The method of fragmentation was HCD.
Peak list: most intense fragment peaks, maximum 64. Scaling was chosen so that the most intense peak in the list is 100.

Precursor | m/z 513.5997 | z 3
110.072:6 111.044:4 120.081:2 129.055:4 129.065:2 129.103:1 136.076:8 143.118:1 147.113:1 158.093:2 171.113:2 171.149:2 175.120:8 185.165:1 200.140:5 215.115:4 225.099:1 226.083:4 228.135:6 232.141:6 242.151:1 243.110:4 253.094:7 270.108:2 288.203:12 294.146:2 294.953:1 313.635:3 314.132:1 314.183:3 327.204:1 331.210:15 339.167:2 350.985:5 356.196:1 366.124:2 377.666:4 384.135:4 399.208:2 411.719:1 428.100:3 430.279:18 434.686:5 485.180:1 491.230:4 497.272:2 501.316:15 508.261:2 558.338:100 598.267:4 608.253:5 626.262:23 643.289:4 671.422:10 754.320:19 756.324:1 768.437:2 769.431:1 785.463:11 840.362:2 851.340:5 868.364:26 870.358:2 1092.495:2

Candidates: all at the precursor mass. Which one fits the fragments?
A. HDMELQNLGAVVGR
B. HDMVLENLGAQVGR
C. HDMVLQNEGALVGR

Option A. Looking at matched b and y ions, we get 17 for A, 5 for B and 5 for C.

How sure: near certain, 99%
Peak assignments:
mz,ion
110.072,Imm-H
129.065,internal GA
143.118,internal LG-CO
158.093,y1-NH3
171.113,internal LG
175.120,y1
200.140,internal NL-CO
215.115,y2-NH3
225.099,a2
228.135,internal NL
232.141,y2
242.151,internal LQ
243.110,internal QN
253.094,b2
313.635,b5++
314.183,y3-NH3
327.204,internal GAVV
331.210,y3
356.196,internal LQN
366.124,b3-H2O
377.666,b6++
384.135,b3
430.279,y4
434.686,b7++
491.230,b8++
501.316,y5
558.338,y6
598.267,a5
608.253,b5-H2O
626.262,b5
671.422,y7
754.320,b6
768.437,y8-NH3
785.463,y8
851.340,b7-NH3
868.364,b7